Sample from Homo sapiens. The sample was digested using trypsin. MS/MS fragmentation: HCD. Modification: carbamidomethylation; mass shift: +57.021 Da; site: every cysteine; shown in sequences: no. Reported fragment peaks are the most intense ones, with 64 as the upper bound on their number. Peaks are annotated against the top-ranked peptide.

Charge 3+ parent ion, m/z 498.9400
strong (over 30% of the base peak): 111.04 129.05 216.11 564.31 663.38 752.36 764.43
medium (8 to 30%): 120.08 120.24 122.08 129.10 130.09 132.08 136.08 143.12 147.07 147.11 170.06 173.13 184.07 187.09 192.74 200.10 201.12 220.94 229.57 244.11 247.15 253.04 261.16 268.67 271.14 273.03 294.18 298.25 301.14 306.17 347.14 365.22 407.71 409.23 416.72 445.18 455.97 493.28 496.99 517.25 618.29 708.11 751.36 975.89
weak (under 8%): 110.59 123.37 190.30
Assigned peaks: 120.08 imm. F; 129.10 y1-H2O; 130.09 y1-NH3; 147.11 y1; 247.15 y4 2+; 271.14 internal AQA; 294.18 y2; 347.14 b3; 365.22 y3; 493.28 y4; 517.25 b5; 564.31 y5; 618.29 b6; 663.38 y6; 764.43 y7
Likeliest peptide: M(+15.99)AQAVTLTVAQAFK - 99%
Precursor error: +4.7 ppm | From protein: Low density lipoprotein receptor adapter protein 1 (LDLRAP1, Q5SW96) | Position in protein: 153-166 | Taxon: Homo sapiens | Precursor neutral mass: 1493.798 Da | Order taken from the database: M1-Q3, A4-V5